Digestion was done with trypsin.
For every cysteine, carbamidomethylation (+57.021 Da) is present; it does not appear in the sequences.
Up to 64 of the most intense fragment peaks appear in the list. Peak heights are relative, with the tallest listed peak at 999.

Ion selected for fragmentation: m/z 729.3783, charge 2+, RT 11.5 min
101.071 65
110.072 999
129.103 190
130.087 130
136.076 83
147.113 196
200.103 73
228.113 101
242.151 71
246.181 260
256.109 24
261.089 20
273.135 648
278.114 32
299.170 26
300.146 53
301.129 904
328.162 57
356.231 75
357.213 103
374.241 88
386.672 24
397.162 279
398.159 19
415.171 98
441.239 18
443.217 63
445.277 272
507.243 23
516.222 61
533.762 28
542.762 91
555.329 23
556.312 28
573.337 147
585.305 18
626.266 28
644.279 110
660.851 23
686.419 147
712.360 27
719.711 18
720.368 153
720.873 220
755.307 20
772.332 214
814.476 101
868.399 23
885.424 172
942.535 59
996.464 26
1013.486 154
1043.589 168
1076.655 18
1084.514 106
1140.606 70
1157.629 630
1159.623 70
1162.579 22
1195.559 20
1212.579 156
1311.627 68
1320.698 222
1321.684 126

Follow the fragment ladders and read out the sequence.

For the precursor at m/z 729.3783 in charge state 2+, the neutral mass is 1456.742 Da.

Take water plus a proton (19.018) as the start and read the y series from the C-terminus:
y1 147.113: +128.095 = K
y2 246.181: +99.068 = V
y3 374.241: +128.060 = Q
y4 445.277: +71.036 = A
y5 573.337: +128.060 = Q
y6 686.419: +113.082 = L/I
y7 814.476: +128.057 = Q
y8 942.535: +128.059 = Q
y9 1043.589: +101.054 = T
y10 1157.629: +114.040 = N
y11 1320.698: +163.069 = Y
MH+ - last y ion: 137.05 = H

b series | from N-terminus | start H+ (1.007):
b2 301.129: +300.122 = a gap that fits H + Y, or N + W (order open)
b3 415.171: +114.042 = N
b4 516.222: +101.051 = T
b5 644.279: +128.057 = Q
b6 772.332: +128.053 = Q
b7 885.424: +113.092 = L/I
b8 1013.486: +128.062 = Q
b9 1084.514: +71.028 = A
b10 1212.579: +128.065 = Q
b11 1311.627: +99.048 = V
From the last b ion up to MH+ less water: 128.11 = K

Spectrum assigned to HYNTQQLQAQVK (calc. 1456.742 Da). Caveat: nothing in these steps tells L from I.

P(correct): 99%
Ion assignments: 101.071 is imm(Q); 110.072 is imm(H); 129.103 is y1-H2O; 130.087 is y1-NH3; 136.076 is imm(Y); 147.113 is y1; 200.103 is int QA; 242.151 is int QL; 246.181 is y2; 273.135 is a2; 278.114 is int YN; 299.170 is int AQV; 301.129 is b2; 328.162 is int QAQ; 356.231 is y3-H2O; 357.213 is y3-NH3; 374.241 is y3; 386.672 is b6++; 397.162 is b3-H2O; 415.171 is b3; 443.217 is b7++; 445.277 is y4; 507.243 is b8++; 516.222 is b4; 533.762 is b9-H2O++; 542.762 is b9++; 556.312 is y5-NH3; 573.337 is y5; 626.266 is b5-H2O; 644.279 is b5; 660.851 is y11++; 686.419 is y6; 720.368 is precursor-H2O++; 720.873 is precursor-NH3++; 755.307 is b6-NH3; 772.332 is b6; 814.476 is y7; 868.399 is b7-NH3; 885.424 is b7; 942.535 is y8; 996.464 is b8-NH3; 1013.486 is b8; 1043.589 is y9; 1084.514 is b9; 1140.606 is y10-NH3; 1157.629 is y10; 1195.559 is b10-NH3; 1212.579 is b10; 1311.627 is b11; 1320.698 is y11